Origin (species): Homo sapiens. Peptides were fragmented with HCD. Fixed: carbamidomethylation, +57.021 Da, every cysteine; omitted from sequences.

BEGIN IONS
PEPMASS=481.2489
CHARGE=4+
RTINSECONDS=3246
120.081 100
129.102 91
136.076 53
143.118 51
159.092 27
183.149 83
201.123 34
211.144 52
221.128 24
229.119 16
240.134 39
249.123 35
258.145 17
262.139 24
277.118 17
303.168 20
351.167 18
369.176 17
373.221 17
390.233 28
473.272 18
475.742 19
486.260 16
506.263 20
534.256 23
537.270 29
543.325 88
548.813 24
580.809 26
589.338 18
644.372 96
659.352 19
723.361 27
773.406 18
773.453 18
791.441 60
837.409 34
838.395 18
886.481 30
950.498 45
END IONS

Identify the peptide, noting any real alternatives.
VEKEFEPLLNWM[Oxidation]KDK
Match confidence: 99%

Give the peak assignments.
immonium F (120.081); y1-H2O (129.102); y6 (837.409); a2 (201.123); y7-CH4SO (886.481); y4 (537.270); y3 (390.233); immonium W (159.092); y5 (723.361); y9(2+) (580.809); y9-CH4SO(2+) (548.813); y2 (262.139); int(EKEF) (534.256); y7(2+) (475.742); y5-CH4SO (659.352); y4-CH4SO (473.272); b2 (229.119); b4 (486.260)